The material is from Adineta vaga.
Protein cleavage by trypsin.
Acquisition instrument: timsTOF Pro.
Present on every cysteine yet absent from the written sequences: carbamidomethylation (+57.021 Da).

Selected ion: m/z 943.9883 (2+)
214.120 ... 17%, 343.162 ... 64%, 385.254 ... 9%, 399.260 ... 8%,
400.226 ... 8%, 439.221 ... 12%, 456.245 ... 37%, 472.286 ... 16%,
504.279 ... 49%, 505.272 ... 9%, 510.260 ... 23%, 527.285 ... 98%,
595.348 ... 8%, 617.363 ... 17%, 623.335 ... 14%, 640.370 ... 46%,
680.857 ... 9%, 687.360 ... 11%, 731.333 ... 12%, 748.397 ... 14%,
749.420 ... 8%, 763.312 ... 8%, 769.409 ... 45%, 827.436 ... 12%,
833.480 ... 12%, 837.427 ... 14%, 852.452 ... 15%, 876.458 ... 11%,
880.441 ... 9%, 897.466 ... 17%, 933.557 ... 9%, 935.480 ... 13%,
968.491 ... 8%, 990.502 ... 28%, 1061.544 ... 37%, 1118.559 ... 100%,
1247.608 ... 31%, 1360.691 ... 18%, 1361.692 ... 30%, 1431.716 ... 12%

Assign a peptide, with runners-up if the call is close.
NVELALEGANQMISELR
Conf.: 99%

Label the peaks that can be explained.
504.279 [y4] | 617.363 [y5] | 748.397 [y6] | 876.458 [y7] | 990.502 [y8] | 1061.544 [y9] | 1118.559 [y10] | 1247.608 [y11] | 1360.691 [y12] | 680.857 [y12++] | 1431.716 [y13] | 837.427 [y15++] | 214.120 [b2] | 343.162 [b3] | 456.245 [b4] | 527.285 [b5] | 640.370 [b6] | 769.409 [b7] | 897.466 [b9] | 400.226 [y3-NH3] | 439.221 [b4-NH3] | 510.260 [b5-NH3] | 623.335 [b6-NH3] | 880.441 [b9-NH3] | 935.480 [precursor-NH3++] | 1361.692 [y12 isotope]

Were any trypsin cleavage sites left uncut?
No missed sites.